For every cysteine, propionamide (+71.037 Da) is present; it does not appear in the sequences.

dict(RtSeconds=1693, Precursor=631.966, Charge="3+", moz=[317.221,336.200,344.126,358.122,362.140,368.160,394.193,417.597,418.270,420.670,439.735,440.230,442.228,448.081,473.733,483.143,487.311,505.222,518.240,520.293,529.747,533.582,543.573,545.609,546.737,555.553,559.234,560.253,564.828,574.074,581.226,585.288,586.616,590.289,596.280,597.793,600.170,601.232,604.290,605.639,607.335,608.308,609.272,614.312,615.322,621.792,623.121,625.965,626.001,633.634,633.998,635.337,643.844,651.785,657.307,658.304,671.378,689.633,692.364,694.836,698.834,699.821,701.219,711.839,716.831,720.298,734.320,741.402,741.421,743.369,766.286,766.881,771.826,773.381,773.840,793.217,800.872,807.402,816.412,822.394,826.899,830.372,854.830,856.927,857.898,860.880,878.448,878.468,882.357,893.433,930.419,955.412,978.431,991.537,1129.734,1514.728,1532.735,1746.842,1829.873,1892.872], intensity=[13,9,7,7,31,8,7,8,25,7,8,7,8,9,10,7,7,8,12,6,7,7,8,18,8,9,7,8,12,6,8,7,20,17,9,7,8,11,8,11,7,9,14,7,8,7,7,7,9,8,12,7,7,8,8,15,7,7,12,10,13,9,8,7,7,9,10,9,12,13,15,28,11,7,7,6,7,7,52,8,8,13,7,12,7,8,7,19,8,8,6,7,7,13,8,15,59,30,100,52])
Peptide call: M(ox)DVCETHLHWHTVAK (0.99)
Formula: C82H124N24O24S2
Intensity explained: 30%
Bond coverage: 10 of 14
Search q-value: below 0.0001
Source protein: Amyloid-beta precursor protein (APP, P05067)
Location: 141-155
Taxon: Homo sapiens
Observed mass: 1892.876 Da
Fragment annotation: 317.22 -> y3; 344.13 -> b3-H2O; 362.14 -> b3; 368.16 -> internal ETH; 418.27 -> y4; 439.74 -> y7++; 601.23 -> b5-CH4SO; 615.32 -> y10++; 625.97 -> prec-H2O+++; 741.40 -> y6; 766.29 -> b6; 766.88 -> y12++; 807.40 -> y13-H2O++; 816.41 -> y13++; 878.47 -> y7; 991.54 -> y8; 1514.73 -> y12-H2O; 1532.74 -> y12; 1746.84 -> y14

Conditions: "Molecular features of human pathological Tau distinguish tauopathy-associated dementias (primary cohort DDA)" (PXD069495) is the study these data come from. The sample comes from Homo sapiens. The sample: material: cerebral cortex; clinical group: chronic traumatic encephalopathy; extract: sarkosyl-insoluble fraction. Protease used: trypsin. The measurements were made on timsTOF Pro.